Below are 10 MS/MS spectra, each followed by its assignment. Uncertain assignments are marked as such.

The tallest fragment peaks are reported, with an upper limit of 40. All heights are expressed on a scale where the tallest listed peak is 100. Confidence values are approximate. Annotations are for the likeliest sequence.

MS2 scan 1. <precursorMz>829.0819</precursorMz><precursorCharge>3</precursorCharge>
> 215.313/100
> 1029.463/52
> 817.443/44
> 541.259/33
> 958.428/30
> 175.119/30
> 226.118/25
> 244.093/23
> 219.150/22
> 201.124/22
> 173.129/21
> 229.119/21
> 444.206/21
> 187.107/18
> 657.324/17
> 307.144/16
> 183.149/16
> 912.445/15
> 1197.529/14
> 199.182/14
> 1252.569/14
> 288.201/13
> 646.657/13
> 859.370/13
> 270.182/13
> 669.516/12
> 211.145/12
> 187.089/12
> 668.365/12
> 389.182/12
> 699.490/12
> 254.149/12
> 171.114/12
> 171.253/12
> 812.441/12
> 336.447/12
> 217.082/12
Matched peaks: y2 (307.14), y4 (541.26), y8 (958.43), y9 (1029.46), b2 (201.12), b4 (444.21), a2 (173.13)
Ranked matches:
  LSQDWFPLLELLAMATNPHC(+57.02)K via the M+1 peak (prob. 0.60)
  LSQ(+0.98)DWFPLLELLAMATNPHC(+57.02)K (prob. 0.25)

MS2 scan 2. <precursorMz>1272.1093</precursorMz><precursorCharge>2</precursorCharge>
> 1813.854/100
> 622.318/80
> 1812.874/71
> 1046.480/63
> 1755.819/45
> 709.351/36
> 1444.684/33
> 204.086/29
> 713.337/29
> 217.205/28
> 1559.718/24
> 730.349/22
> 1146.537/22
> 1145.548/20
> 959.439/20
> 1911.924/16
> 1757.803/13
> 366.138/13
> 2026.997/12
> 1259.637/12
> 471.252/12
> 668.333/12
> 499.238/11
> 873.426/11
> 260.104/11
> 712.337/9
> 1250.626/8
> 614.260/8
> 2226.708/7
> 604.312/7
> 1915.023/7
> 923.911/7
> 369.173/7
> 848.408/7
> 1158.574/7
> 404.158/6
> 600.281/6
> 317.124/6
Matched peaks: y6 (622.32), y7 (709.35), y9 (959.44), y10 (1046.48), y11 (1145.55), y14 (1444.68), y15 (1559.72), y17 (1755.82), y18 (1812.87), y19 (1911.92), b2 (260.10), b3 (317.12), b4 (404.16), b7 (730.35), y6-H2O (604.31), b5-H2O (499.24), b6-NH3 (614.26), b7-H2O (712.34), b7-NH3 (713.34), internal GPVD (369.17)
Ranked matches:
  C(+57.02)VGSLNVGPVDGEIVSSYSPGSSFK via the M+1 peak (prob. 0.99)
Molecular formula: C110H172N28O39S | Monoisotopic mass: 2541.2057 Da | Matched intensity: 62% | Bonds covered: 13 of 24

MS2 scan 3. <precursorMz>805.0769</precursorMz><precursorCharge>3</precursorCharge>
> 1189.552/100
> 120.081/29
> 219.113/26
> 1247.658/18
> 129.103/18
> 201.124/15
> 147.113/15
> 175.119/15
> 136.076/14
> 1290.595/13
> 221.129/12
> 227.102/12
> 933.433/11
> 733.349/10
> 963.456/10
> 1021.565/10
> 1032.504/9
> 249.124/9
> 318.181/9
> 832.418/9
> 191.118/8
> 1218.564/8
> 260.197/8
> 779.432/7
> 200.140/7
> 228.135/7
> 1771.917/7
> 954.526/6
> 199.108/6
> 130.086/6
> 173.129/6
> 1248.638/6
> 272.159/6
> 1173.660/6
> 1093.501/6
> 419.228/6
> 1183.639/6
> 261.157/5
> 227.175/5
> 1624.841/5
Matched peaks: y1 (175.12), y8 (933.43), y9 (1032.50), y11 (1218.56), b8 (954.53)
Ranked matches:
  KLE(+57.02)ADLVQIQGEVEDSVQEAR (prob. 0.15)
  KLEAD(+57.02)LVQIQGEVEDSVQEAR (prob. 0.15)

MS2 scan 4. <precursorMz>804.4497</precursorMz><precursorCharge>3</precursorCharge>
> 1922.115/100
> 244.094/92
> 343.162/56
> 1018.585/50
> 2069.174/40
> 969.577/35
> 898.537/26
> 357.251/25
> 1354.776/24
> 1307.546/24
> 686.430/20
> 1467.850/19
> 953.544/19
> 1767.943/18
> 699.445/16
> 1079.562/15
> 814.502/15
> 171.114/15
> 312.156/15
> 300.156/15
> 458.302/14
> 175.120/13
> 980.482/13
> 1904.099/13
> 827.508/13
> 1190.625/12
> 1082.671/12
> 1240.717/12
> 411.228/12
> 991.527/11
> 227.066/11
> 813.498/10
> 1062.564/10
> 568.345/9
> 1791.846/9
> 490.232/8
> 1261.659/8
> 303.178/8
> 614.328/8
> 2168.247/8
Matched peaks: y3 (357.25), y4 (458.30), y6 (699.45), y7 (827.51), y8 (898.54), y9 (969.58), y10 (1082.67), y12 (1240.72), y13 (1354.78), y14 (1467.85), y18 (1922.12), y19 (2069.17), y20 (2168.25), b2 (244.09), b3 (343.16), b4 (490.23), y5-H2O (568.35), y18-H2O (1904.10), b2-NH3 (227.07)
Ranked matches:
  DQVFPATK(+57.02)LNSALAAQLQTPIK (prob. 0.70)

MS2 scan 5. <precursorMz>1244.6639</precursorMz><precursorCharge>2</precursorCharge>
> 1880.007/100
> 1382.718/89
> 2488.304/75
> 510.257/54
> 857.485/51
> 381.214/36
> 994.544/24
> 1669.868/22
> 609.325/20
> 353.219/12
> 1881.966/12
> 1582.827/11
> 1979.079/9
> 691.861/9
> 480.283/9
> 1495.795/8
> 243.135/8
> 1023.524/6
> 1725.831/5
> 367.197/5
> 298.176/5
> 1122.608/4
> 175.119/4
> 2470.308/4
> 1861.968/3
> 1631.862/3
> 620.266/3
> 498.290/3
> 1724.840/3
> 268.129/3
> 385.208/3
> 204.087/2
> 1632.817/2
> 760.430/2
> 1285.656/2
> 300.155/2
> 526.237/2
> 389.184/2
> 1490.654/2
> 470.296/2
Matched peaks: y1 (175.12), y7 (760.43), y8 (857.49), y9 (994.54), y10 (1122.61), y11 (1285.66), y12 (1382.72), y12++ (691.86), y13 (1495.80), y14 (1582.83), y15 (1669.87), y17 (1880.01), y18 (1979.08), b3 (268.13), b4 (381.21), b5 (510.26), b6 (609.33), a4 (353.22), internal LE (243.14), internal PIS (298.18), internal GLE (300.16), internal PISS (385.21), internal PYQ (389.18), internal PISSL (498.29), internal PYQH (526.24)
Ranked matches:
  IN(-17.03)GLEVPISSLPYQHPSGSIQIR (prob. 0.70)

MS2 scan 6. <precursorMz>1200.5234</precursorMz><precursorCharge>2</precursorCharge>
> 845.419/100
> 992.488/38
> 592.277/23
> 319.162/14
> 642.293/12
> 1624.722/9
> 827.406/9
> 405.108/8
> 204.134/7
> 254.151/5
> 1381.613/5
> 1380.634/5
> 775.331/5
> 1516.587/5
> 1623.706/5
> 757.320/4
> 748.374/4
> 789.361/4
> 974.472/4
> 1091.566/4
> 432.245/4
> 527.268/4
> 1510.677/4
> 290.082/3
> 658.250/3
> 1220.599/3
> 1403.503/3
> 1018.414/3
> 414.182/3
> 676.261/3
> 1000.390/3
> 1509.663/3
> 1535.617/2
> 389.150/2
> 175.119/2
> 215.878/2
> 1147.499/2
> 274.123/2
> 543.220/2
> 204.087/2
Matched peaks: y2 (204.13), y3 (319.16), y4 (432.25), y5 (592.28), y7 (748.37), y8 (845.42), y9 (992.49), y10 (1091.57), y11 (1220.60), y12 (1380.63), y13 (1509.66), y14 (1623.71), b6 (676.26), b7 (775.33), b9 (1018.41), b3-H2O (254.15), b4-H2O (414.18), b5-H2O (543.22), b6-H2O (658.25), b7-H2O (757.32), b13-H2O (1535.62), internal IC(+57.02) (274.12), internal C(+57.02)E (290.08), internal C(+57.02)EV (389.15), internal C(+57.02)ED (405.11), internal PGVC(+57.02)I (527.27), internal PGVC(+57.02)IN(+0.98) (642.29), y13 isotope (1510.68), y14 isotope (1624.72)
Ranked matches:
  GTIC(+57.02)EDVNEC(+57.02)EVFPGVC(+57.02)IN(+0.98)GK via the M+2 peak (prob. 0.90)
Molecular formula: C99H156N26O37S3 | Monoisotopic mass: 2397.0287 Da | Matched intensity: 88% | Bonds covered: 13 of 20

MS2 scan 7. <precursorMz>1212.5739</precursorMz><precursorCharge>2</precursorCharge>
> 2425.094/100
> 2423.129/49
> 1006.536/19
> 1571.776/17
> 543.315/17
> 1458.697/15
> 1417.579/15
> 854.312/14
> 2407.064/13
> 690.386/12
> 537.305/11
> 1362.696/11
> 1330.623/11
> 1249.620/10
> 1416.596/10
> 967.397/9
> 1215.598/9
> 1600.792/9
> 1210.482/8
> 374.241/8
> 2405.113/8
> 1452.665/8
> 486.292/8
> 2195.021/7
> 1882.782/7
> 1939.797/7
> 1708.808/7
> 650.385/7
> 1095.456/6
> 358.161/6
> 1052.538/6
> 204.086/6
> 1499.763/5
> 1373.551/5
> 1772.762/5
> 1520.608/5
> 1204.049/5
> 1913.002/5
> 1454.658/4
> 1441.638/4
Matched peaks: y3 (374.24), y4 (537.31), y5 (650.39), y8 (1006.54), y10 (1249.62), y11 (1362.70), y12 (1499.76), y13 (1600.79), b3 (358.16), b12 (1416.60), b15 (1772.76)
Ranked matches:
  IEDMAMMTHLNEPC(+57.02)VLYNLK via the M+2 peak (prob. 0.90)
Molecular formula: C104H168N26O32S4 | Monoisotopic mass: 2421.1201 Da | Matched intensity: 21% | Bonds covered: 9 of 19

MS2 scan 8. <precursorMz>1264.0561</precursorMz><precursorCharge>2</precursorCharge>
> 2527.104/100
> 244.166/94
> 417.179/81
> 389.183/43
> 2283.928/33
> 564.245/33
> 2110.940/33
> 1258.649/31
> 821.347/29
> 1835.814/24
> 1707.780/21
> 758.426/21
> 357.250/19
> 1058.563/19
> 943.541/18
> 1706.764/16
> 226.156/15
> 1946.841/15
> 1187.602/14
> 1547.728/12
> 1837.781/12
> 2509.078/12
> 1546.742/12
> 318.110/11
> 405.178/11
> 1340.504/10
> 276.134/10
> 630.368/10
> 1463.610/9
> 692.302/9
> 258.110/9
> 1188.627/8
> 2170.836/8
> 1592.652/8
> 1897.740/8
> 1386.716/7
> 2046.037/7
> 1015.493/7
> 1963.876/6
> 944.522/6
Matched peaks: none
Ranked matches: no peptide assigned

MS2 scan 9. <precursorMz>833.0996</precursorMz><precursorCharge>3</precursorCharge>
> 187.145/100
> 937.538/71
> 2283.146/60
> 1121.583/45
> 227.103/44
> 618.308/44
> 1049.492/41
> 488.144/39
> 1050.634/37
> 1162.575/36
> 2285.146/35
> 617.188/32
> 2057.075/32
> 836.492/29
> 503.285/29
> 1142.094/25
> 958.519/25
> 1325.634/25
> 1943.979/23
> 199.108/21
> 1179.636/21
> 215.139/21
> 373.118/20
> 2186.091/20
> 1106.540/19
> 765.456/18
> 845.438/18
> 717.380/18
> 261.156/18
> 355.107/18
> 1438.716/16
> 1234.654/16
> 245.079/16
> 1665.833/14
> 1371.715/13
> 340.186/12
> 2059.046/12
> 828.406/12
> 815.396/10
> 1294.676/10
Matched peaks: y2 (261.16), y4 (503.29), y5 (618.31), y6 (717.38), y7 (845.44), y8 (958.52), y9 (1121.58), y10 (1234.65), y11 (1371.72), y16 (1943.98), y17 (2057.08), y18 (2186.09), y19 (2283.15), y19++ (1142.09), b2 (215.14), y7-NH3 (828.41), a2 (187.15), internal PE-CO (199.11), internal PE (227.10), internal N(+0.98)E (245.08), internal IPE (340.19)
Ranked matches:
  TIPEINESLEHLYLQVN(+0.98)EINK (prob. 0.99)
Molecular formula: C111H177N27O38 | Monoisotopic mass: 2496.2748 Da | Matched intensity: 55% | Bonds covered: 13 of 20

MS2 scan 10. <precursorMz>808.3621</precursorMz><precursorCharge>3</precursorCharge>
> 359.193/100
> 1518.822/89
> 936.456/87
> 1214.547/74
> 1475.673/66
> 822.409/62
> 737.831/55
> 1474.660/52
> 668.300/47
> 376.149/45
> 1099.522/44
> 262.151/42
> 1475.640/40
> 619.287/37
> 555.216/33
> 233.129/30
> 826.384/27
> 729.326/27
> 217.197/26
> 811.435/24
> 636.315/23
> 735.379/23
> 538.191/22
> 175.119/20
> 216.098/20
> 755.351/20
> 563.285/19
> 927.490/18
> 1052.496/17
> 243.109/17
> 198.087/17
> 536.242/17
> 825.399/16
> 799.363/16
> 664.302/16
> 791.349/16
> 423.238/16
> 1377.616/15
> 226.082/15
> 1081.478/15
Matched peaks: none
Ranked matches: no confident match

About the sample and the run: The sample was sourced from Danio rerio. Protein cleavage by trypsin. Analysis was carried out on Q Exactive HF. Charge deconvolution was applied to those fragments whose charge was readable.